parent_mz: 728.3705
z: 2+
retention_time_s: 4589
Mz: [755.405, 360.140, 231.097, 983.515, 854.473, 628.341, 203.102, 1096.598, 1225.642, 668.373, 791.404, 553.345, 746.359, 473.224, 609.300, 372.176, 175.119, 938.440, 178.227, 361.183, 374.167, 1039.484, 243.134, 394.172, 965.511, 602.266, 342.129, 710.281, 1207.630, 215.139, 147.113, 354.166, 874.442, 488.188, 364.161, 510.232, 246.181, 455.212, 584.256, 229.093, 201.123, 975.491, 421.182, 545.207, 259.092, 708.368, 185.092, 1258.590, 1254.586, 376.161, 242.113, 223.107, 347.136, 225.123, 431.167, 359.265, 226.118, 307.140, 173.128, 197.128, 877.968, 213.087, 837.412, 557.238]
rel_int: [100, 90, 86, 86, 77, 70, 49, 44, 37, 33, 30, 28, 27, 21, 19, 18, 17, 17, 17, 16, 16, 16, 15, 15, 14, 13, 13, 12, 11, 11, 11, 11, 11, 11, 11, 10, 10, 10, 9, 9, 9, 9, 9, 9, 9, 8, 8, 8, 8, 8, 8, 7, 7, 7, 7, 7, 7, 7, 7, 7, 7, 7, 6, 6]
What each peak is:
- 147.113: y1 +K
- 246.181: y2 +V
- 359.265: y3 +L
- 553.345: y5 +GH
- 668.373: y6 +N(+0.98)
- 755.405: y7 +S
- 854.473: y8 +V
- 983.515: y9 +E
- 1096.598: y10 +L
- 1225.642: y11 +E
- 231.097: b2 +TE
- 360.140: b3 +E
- 473.224: b4 +L
- 602.266: b5 +E
- 965.511: y9-H2O
- 1207.630: y11-H2O
- 213.087: b2-H2O
- 342.129: b3-H2O
- 455.212: b4-H2O
- 584.256: b5-H2O
- 203.102: a2
- 215.139: EL-CO internal
- 225.123: EL-H2O internal
- 243.134: EL internal
- 259.092: EE internal
- 354.166: EEL-H2O internal
- 372.176: EEL internal
Plausible peptides: {"TEELEVSN(+0.98)GHLVK": "99%"}
Modifications: deamidation on N8 | Theoretical neutral mass: 1454.7253 Da | Backbone bonds with an ion: 10 of 12 | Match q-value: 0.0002 | Observed mass: 1454.726 Da

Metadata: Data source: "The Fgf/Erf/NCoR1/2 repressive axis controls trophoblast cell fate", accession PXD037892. In terms of species, the sample is from Mus musculus. Protease for the digest: trypsin. Fragmentation method: HCD.